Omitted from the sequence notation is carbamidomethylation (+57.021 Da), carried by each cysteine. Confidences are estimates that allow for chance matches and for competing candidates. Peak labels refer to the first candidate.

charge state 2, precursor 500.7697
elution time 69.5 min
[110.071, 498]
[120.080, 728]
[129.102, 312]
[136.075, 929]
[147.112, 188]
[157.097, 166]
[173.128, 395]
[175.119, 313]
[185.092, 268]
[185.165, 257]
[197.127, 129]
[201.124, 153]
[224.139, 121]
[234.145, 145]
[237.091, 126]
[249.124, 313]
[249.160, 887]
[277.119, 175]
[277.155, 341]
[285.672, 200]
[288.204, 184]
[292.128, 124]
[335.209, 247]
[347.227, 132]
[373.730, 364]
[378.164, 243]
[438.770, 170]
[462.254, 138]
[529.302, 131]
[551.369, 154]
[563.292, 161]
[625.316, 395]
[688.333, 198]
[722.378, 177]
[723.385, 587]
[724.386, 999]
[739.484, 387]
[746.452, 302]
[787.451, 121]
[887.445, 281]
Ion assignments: 147.112 is y1, 234.145 is y2, 347.227 is y3, 462.254 is y4, 625.316 is y5, 724.386 is y6, 887.445 is y7, 277.155 is b2, 129.102 is y1-H2O, 249.160 is a2, 378.164 is int(VYD), 136.075 is immonium Y
Potential peptides:
1. LYVYDLSK [99%]
PTMs: none
Elemental formula: C48H73N9O14
Monoisotopic mass: 999.5277 Da
Share of listed intensity explained: 41%
Backbone bonds with an ion: 7 of 7
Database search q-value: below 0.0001
Organism: Cricetulus griseus
Measured neutral mass: 999.525 Da
Order not fixed by the main ion series: none

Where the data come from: The sample derives from Cricetulus griseus. Conditions of this sample: strain: CHO-K1 (monoclonal antibody producing); material: cells; medium: SFM-II; treatment: 37 °C (no shift). Proteins were digested with trypsin. MS/MS on Orbitrap Eclipse, fragmentation by HCD.